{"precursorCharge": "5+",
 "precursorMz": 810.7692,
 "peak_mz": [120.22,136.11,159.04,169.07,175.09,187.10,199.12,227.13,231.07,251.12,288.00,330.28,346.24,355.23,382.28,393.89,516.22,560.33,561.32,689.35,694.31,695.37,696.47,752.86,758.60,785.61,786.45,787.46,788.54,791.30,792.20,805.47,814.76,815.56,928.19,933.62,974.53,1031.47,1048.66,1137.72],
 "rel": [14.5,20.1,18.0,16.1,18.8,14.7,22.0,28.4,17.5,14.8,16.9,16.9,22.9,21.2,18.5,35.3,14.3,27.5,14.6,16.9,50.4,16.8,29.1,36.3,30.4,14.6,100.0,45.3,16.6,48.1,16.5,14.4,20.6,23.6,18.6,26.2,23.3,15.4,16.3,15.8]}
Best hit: none found
Precursor neutral mass: 4048.810 Da

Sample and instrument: Source species: Mus musculus. Instrument: Orbitrap Fusion Lumos. Expect fragment mass errors of up to 0.5 m/z.